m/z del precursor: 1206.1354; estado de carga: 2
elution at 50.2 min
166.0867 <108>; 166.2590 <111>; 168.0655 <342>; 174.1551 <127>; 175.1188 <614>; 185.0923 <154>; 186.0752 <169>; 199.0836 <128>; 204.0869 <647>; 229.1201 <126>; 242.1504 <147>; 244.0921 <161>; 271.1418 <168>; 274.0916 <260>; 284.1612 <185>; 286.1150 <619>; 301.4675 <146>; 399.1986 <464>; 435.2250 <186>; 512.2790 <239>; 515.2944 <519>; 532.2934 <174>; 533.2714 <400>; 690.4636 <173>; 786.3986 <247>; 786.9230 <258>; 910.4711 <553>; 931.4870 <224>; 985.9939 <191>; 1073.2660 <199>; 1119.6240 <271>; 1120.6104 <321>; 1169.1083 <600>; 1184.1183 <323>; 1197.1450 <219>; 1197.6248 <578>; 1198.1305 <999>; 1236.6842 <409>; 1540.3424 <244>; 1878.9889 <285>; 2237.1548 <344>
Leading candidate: (+57.02)-NNLLQAELEELRAVVEQTER (tentative, 40%)
Interpreted peaks: 1198.13 (parent-17^2 M+1) | 286.12 (b(2)) | 175.12 (y(1)) | 1197.62 (parent-17^2) | 399.20 (b(3)) | 533.27 (y(4)) | 2237.15 (b(19)) | 1120.61 (y(19)^2) | 1878.99 (b(16)) | 512.28 (b(4)) | 931.49 (y(8)) | 1197.15 (parent-18^2)

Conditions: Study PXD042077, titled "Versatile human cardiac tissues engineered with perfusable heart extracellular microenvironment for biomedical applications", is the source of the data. Origin (species): Sus scrofa domesticus. Conditions of this sample: material: decellularized heart extracellular matrix hydrogel. Digestion of the proteins employed trypsin. Fragmentation was carried out by HCD, with Q Exactive HF as the instrument.